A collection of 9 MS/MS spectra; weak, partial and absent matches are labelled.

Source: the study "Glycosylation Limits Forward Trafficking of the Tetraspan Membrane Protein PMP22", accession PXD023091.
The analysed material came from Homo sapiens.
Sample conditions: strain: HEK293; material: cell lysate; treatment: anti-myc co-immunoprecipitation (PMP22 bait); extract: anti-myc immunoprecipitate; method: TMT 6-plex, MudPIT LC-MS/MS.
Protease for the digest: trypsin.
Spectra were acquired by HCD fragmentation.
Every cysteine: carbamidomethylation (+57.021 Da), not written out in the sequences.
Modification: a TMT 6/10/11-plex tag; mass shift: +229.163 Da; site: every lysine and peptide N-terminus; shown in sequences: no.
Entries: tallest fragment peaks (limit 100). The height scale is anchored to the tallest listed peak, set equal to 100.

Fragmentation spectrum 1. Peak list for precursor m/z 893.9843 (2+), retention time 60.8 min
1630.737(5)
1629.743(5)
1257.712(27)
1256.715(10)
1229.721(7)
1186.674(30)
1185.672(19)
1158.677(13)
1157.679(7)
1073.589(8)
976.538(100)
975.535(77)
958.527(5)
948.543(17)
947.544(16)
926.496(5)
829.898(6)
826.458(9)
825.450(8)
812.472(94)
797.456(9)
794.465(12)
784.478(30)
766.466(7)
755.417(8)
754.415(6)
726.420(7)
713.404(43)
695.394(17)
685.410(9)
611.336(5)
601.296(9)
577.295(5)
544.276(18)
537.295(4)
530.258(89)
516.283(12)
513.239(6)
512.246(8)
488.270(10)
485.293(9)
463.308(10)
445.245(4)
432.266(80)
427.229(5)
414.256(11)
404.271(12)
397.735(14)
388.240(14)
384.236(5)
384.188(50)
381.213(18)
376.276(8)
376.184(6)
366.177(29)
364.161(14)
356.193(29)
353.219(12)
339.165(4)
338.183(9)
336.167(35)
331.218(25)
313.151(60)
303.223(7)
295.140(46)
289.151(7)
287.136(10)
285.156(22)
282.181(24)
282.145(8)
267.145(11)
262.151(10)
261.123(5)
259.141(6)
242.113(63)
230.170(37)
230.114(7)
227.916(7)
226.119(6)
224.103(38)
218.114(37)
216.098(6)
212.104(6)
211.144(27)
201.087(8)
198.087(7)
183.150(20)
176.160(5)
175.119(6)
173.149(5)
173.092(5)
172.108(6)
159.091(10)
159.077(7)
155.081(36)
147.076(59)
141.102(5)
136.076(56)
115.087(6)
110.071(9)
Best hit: unassigned

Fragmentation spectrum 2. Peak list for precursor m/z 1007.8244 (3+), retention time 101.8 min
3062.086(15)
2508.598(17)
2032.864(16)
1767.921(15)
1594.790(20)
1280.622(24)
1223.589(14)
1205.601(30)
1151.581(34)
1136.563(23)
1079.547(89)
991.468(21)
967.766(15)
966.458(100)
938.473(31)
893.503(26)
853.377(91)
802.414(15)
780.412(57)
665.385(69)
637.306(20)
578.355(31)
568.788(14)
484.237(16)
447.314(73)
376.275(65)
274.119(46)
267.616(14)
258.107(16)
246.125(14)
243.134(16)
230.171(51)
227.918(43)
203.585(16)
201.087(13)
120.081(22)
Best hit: EDYSEIIGSM[Oxidation]GEALEEELDSMAK via the M+1 peak (strong)
Mods: oxidation on M10
Marked peaks:
201.09: int. EA
230.17: cleaved tag
243.13: int. EI
258.11: int. GEA
376.28: y1
447.31: y2
578.36: y3
637.31: b3
665.39: y4
780.41: y5
853.38: b5
893.50: y6
966.46: b6
1079.55: b7
1136.56: b8
1151.58: y8
1205.60: b9-H2O
1223.59: b9
1280.62: y9

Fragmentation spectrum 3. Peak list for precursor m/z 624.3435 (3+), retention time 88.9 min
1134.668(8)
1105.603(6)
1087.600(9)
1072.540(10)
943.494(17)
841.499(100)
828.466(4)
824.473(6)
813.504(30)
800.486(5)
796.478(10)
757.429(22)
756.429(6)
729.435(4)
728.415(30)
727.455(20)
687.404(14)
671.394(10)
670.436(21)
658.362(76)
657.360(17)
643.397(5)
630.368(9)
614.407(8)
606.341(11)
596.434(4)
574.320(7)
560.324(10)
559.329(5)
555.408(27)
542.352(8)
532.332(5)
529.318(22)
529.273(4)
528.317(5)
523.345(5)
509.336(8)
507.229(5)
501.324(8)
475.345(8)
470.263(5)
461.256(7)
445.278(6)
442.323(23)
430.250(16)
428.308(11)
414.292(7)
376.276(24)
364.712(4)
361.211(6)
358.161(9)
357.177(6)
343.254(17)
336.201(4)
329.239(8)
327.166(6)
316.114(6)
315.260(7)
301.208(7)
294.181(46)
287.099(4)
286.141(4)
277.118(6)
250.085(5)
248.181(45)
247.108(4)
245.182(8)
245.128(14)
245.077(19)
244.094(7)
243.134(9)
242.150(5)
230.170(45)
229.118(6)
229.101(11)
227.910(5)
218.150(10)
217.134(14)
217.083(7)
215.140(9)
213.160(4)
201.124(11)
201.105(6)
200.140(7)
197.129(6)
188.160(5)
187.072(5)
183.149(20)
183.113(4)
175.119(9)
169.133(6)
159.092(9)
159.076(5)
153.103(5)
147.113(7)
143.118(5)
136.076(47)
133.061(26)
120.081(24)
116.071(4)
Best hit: LAQEGIYTLYPFIN (very strong)
Mods: only the fixed ones | Precursor error: +0.4 ppm
Marked peaks:
120.08: imm(F)
133.06: y1
136.08: imm(Y)
229.12: y2-NH3
230.17: cleaved tag
315.26: a1
343.25: b1
414.29: b2
542.35: b3
643.40: a4
671.39: b4
728.42: b5
813.50: a6
824.47: b6-NH3
841.50: b6
1087.60: b8-H2O
1105.60: b8

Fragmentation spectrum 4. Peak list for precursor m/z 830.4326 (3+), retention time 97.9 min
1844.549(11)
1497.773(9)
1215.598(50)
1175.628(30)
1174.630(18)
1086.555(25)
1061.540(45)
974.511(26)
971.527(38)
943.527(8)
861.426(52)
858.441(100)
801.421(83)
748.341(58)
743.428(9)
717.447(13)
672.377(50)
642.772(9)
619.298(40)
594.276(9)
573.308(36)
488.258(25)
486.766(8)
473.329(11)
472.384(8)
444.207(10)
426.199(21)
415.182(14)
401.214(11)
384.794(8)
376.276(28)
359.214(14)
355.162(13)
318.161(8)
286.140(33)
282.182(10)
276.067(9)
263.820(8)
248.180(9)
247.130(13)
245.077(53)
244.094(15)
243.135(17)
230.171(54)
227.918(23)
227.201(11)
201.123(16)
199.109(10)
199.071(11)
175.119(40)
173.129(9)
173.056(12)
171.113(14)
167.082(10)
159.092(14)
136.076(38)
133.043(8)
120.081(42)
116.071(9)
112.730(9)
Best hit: EVDVEGLDEVLSLLEMGNAAR via the M+1 peak (very strong)
Mods: only the fixed ones
Marked peaks:
171.11: int. GL
173.13: int. LS-CO
175.12: y1
201.12: int. LS
230.17: cleaved tag
243.14: int. LE
245.08: int. DE
286.14: int. VEG
359.21: b1
415.18: int. EGLD
488.26: y5
573.31: b3
619.30: y6
672.38: b4
748.34: y7
801.42: b5
858.44: b6
861.43: y8
943.53: a7
971.53: b7
974.51: y9
1061.54: y10
1086.56: b8
1174.63: y11
1175.63: y11 iso1
1215.60: b9

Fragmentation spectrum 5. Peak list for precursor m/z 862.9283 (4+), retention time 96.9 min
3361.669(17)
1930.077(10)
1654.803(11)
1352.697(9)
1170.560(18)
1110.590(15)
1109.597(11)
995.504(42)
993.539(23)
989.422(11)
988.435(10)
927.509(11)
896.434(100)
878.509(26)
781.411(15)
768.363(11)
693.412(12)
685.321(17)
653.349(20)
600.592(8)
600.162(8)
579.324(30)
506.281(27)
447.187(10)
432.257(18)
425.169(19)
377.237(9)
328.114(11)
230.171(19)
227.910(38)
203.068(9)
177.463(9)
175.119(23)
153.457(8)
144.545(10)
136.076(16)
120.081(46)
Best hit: FEFQDVIPPDDFLTSDEEVDSVLFGSLR via the M+3 peak (strong)
Mods: only the fixed ones
Marked peaks:
120.08: imm(F)
175.12: y1
203.07: int. SD
230.17: cleaved tag
328.11: int. PDD
377.24: b1
425.17: int. PPDD
432.26: y4
506.28: b2
579.32: y5
653.35: b3
685.32: int. PPDDFL
768.36: y14-NH3^2+
781.41: b4
878.51: y8
896.43: b5
993.54: y9
995.50: b6

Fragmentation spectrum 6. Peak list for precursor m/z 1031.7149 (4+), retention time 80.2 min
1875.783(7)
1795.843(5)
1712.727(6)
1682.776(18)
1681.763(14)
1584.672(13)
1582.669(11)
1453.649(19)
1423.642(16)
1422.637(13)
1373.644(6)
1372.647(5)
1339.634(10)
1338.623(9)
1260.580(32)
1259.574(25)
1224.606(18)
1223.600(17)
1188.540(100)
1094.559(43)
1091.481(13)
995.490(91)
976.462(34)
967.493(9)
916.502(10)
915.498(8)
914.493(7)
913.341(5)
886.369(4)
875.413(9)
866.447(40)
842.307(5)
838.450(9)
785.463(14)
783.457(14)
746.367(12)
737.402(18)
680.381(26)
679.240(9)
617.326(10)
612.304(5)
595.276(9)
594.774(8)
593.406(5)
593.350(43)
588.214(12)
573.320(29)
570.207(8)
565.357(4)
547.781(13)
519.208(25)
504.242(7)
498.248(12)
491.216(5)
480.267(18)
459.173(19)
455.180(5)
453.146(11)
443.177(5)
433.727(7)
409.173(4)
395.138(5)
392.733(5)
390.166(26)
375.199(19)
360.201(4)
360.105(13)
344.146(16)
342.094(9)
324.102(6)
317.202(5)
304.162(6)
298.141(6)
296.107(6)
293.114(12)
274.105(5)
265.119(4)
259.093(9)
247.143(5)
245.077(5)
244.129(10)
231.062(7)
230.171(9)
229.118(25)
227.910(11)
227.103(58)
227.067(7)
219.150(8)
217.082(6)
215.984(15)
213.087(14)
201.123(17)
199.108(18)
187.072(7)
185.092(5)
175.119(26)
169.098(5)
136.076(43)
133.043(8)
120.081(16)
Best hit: SYLSGEEVEDDLDLVGAPEYECYAPDTEELEAER via the M+2 peak (very strong)
Mods: only the fixed ones
Marked peaks:
133.04: imm(C(cam))
136.08: imm(Y)
169.10: int. AP
175.12: y1
185.09: int. PD-CO
187.07: int. GE
199.11: int. PE-CO
201.12: int. LS
213.09: int. PD
217.08: int. DT
227.07: int. ED-H2O
227.10: int. PE
229.12: int. EV
230.17: cleaved tag
231.06: int. DD
245.08: int. ED
259.09: int. EE
265.12: int. EY-CO
274.11: int. SGE
293.11: int. EY
296.11: int. CY-CO
298.14: int. APE
304.16: y2
317.20: b1
324.10: int. CY
342.09: int. EDD-H2O
344.15: int. VED
360.11: int. EDD
375.20: y3
390.17: int. PEY
395.14: int. CYA
443.18: int. PDTE
453.15: int. YEC
459.17: int. VEDD
480.27: b2
504.24: y4
519.21: int. PEYE
565.36: a3
593.35: b3
594.77: y10^2+
595.28: y10^2+ iso1
617.33: y5
679.24: int. PEYEC
680.38: b4
737.40: b5
746.37: y6
838.45: a6
842.31: int. PEYECY
866.45: b6
875.41: y7
967.49: a7
976.46: y8
995.49: b7
1091.48: y9
1094.56: b8
1188.54: y10
1223.60: b9
1224.61: b9 iso1
1259.57: y11
1260.58: y11 iso1
1338.62: b10
1339.63: b10 iso1
1422.64: y12
1423.64: y12 iso1
1453.65: b11
1582.67: y13
1681.76: b13
1682.78: b13 iso1
1712.73: y30-H2O^2+

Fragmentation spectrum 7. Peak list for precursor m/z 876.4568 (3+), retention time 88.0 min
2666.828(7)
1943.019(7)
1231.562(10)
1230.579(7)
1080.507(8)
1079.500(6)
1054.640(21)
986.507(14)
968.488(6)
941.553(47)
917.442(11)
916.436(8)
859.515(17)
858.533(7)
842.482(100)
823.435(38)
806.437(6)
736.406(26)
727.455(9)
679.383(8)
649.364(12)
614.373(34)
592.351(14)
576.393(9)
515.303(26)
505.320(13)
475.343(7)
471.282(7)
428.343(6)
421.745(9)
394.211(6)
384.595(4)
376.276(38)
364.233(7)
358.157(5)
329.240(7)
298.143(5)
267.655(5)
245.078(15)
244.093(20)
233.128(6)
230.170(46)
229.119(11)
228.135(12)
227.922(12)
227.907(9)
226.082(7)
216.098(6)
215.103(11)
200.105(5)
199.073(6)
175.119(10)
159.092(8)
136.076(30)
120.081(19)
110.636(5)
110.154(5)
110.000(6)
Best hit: VADVLDVLNEVDEYSGSSEK via the M+1 peak (very strong)
Mods: only the fixed ones
Marked peaks:
136.08: imm(Y)
215.10: int. DV
216.10: int. NE-CO
226.08: int. NE-H2O
228.14: int. LN
229.12: int. LD
230.17: cleaved tag
244.09: int. NE
245.08: int. DE
329.24: b1
376.28: y1
505.32: y2
515.30: b3
592.35: y3
614.37: b4
679.38: y4
727.46: b5
736.41: y5
823.44: y6
842.48: b6
941.55: b7
968.49: y7-H2O
986.51: y7
1054.64: b8
1230.58: y9

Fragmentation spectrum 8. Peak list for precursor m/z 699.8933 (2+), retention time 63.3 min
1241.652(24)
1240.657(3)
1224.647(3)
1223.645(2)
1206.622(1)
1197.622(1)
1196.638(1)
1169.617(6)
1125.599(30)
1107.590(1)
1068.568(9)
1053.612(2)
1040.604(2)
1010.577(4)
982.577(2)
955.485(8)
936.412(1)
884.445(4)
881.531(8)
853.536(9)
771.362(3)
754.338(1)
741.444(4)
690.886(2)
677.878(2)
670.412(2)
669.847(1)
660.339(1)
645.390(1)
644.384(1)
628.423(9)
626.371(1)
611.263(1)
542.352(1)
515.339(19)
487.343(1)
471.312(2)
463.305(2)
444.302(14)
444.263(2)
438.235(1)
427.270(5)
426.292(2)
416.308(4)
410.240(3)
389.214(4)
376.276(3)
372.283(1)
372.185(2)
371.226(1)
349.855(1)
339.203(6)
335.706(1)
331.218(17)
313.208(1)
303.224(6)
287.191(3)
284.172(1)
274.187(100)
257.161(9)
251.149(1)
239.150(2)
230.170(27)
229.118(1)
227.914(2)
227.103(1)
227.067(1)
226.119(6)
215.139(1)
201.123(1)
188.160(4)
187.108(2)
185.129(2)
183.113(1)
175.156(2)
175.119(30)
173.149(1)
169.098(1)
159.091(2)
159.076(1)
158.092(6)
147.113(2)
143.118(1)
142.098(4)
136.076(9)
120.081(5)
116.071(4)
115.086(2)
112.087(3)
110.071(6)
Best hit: TIALN[Ammonia-loss]GVEDVR (moderate)
Marked peaks:
112.09: imm(R-NH3)
158.09: y1-NH3
175.12: y1
185.13: int. IA
201.12: int. VE-CO
229.12: int. VE
230.17: cleaved tag
257.16: y2-NH3
274.19: y2
303.22: a1
331.22: b1
372.19: y3-NH3
389.21: y3
416.31: a2
426.29: b2-H2O
444.30: b2
487.34: a3
515.34: b3
628.42: b4
690.89: prec-H2O^2+
754.34: y7-NH3
771.36: y7
853.54: a7
881.53: b7
884.45: y8
955.49: y9
982.58: a8
1010.58: b8
1068.57: y10
1107.59: b9-H2O
1125.60: b9

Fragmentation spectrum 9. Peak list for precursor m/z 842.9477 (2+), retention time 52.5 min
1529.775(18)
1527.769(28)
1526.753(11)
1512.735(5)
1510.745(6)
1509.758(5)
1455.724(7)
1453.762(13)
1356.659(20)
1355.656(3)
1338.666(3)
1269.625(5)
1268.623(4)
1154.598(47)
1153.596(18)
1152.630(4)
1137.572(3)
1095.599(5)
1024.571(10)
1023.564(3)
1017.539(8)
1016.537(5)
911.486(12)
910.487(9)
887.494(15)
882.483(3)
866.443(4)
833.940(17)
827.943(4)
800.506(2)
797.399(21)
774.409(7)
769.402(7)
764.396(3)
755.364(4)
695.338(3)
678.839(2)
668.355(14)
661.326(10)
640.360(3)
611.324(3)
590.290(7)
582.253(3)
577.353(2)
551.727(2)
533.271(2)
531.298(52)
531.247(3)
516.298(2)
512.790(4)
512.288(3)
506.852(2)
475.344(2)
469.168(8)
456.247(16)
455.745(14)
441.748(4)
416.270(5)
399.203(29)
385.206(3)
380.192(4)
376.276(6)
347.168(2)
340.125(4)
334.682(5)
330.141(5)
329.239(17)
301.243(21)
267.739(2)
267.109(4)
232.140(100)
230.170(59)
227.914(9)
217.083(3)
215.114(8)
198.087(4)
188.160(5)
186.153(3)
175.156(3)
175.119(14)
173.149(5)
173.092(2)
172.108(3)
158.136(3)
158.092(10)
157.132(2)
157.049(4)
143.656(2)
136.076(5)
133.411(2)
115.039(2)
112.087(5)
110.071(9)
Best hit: VSDHEILAGSVDGR via the M+1 peak (very strong)
Mods: only the fixed ones
Marked peaks:
110.07: imm(H)
112.09: imm(R-NH3)
158.09: y1-NH3
175.12: y1
215.11: y2-NH3
230.17: cleaved tag
232.14: y2
267.11: int. HE
301.24: a1
329.24: b1
330.14: y3-NH3
340.13: int. SDH
347.17: y3
380.19: int. HEI
416.27: b2
469.17: int. SDHE
512.29: b7^2+
512.79: b7^2+ iso1
531.30: b3
533.27: y5
590.29: y6
640.36: a4
661.33: y7
668.36: b4
769.40: a5
774.41: y8
797.40: b5
833.94: prec-NH3^2+
882.48: a6
887.49: y9
910.49: b6
911.49: b6 iso1
1016.54: y10
1017.54: y10 iso1
1023.56: b7
1024.57: b7 iso1
1153.60: y11
1154.60: y11 iso1
1268.62: y12
1269.63: y12 iso1
1355.66: y13
1356.66: y13 iso1